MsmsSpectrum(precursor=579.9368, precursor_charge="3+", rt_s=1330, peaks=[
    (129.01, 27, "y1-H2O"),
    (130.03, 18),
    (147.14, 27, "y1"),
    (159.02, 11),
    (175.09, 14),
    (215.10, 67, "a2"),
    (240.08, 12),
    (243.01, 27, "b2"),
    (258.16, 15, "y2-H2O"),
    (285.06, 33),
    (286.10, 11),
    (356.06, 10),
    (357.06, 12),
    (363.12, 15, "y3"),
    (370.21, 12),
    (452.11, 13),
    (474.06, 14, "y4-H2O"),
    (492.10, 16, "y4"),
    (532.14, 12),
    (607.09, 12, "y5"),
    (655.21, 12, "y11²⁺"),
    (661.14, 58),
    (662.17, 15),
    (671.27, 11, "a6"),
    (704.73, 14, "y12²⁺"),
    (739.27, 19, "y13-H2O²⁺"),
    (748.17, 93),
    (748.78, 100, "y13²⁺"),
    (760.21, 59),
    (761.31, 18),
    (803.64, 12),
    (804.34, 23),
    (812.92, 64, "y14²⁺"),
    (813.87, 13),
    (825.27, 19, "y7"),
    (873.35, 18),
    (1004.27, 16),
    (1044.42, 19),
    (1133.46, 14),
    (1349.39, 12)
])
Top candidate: LESVNRDVSMDESEK
Certainty: 0.99
Close rivals: n/a
Formula: C69H116N20O30S; Calculated monoisotopic mass: 1736.7887 Da; Mass error: -0.1 ppm; Share of listed intensity explained: 47%; Backbone bonds with an ion: 9 of 14; Precursor neutral mass: 1736.789 Da; Residues whose order the peaks leave open: N5-V8, S9-M10, S13-E14

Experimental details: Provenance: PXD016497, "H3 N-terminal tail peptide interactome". Source species: Xenopus laevis. Recorded for this sample: material: egg extract; extract: biotinylated H3.3 N-terminal tail peptide pull-down, streptavidin beads. Proteins were subjected to digestion with trypsin. Spectra were acquired by HCD fragmentation; the instrument was Orbitrap Fusion. Fragment tolerance: 0.5 m/z.